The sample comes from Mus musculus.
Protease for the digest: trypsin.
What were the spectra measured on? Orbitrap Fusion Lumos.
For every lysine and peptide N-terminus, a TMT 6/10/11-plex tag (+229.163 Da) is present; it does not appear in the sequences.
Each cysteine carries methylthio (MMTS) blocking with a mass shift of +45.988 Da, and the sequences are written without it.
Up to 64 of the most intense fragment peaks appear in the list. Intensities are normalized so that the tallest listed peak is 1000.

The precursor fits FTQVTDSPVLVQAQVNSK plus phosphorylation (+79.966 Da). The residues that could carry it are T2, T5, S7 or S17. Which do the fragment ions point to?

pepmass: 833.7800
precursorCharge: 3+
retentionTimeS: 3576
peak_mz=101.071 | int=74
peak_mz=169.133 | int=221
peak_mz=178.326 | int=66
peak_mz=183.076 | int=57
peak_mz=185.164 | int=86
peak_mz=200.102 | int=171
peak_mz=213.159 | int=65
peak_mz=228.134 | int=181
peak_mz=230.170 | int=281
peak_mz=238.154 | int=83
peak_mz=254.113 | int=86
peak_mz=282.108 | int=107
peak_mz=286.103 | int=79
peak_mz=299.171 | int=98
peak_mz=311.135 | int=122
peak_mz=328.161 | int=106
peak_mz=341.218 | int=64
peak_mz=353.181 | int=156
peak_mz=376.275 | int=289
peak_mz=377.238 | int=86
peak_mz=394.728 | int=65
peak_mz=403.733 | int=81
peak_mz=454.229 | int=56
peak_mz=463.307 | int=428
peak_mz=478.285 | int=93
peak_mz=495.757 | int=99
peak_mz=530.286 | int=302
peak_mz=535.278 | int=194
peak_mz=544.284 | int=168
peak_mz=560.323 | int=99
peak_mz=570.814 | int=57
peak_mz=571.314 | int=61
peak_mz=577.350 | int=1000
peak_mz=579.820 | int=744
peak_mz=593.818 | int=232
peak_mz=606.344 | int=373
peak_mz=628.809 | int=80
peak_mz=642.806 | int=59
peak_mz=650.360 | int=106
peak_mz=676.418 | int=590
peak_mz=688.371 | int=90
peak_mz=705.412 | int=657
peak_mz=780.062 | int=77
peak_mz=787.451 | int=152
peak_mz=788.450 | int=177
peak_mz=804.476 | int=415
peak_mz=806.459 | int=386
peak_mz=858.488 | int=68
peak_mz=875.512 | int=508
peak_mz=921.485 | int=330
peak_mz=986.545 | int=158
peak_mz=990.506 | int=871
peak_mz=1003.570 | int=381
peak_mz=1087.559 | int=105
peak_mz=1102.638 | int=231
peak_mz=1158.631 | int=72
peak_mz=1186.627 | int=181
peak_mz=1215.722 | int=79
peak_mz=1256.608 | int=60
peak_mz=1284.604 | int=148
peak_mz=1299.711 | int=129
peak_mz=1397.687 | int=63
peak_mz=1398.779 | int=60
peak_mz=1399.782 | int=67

The evidence from b(5) at 806.459 and b(6) at 921.485 fits S7 and not T5. The observation of b(3) at 606.344, b(4) at 705.412 and b(5) at 806.459 is consistent with S7 and inconsistent with T2. The assignment to S7 agrees with y(3) at 577.350, y(4) at 676.418 and y(6) at 875.512, while the assignment to S17 does not. Position of the modification: S7. Written out: FTQVTDS[Phospho]PVLVQAQVNSK.

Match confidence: 99%
Matched peaks: 577.350 = y(3), 990.506 = b(7)-H3PO4, 705.412 = b(4), 676.418 = y(4), 875.512 = y(6), 463.307 = y(2), 804.476 = y(5), 806.459 = b(5), 1003.570 = y(7), 606.344 = b(3), 921.485 = b(6), 376.275 = y(1), 230.170 = cleaved tag, 1102.638 = y(8), 228.134 = QV internal, 1186.627 = b(9)-H3PO4, 788.450 = b(5)-H2O, 200.102 = QA internal, 986.545 = y(7)-NH3, 787.451 = y(5)-NH3, 1284.604 = b(9), 1299.711 = b(10)-H3PO4, 328.161 = QAQ internal, 1087.559 = b(8)-H3PO4, 560.323 = y(3)-NH3, 299.171 = VQA internal, 478.285 = b(2), 185.164 = VL-CO internal, 377.238 = b(1), 1215.722 = y(9), 101.071 = immonium Q, 858.488 = y(6)-NH3, 1399.782 = b(11)-H3PO4 13C, 213.159 = VL internal, 341.218 = LVQ internal, 1397.687 = b(10), 1256.608 = a(9), 1398.779 = b(11)-H3PO4